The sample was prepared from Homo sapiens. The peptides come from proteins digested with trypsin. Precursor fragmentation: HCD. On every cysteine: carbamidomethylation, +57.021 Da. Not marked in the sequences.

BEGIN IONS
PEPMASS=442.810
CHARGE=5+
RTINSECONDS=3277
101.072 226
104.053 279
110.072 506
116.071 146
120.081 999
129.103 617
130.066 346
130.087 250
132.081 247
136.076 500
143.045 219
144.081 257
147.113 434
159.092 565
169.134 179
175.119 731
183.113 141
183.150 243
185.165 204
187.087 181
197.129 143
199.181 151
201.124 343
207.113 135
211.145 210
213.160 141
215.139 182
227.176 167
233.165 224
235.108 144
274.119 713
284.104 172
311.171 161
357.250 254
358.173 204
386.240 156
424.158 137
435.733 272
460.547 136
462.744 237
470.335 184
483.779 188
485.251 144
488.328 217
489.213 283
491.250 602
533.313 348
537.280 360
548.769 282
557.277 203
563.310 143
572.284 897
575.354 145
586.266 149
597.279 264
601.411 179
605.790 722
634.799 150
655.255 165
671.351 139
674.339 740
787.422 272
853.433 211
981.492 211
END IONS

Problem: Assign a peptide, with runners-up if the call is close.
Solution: MKNDPLDWNGDHIHTNFR
How sure: near certain, 98%
Close rivals: -

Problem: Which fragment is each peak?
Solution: 104.053 is imm M; 110.072 is imm H; 120.081 is imm F; 159.092 is imm W; 175.119 is y1; 358.173 is internal KND; 424.158 is internal NGDH; 462.744 is y7^2; 489.213 is b4; 537.280 is y4; 548.769 is y9^2; 586.266 is b5; 597.279 is y10-17^2; 605.790 is y10^2; 674.339 is y5; 787.422 is y6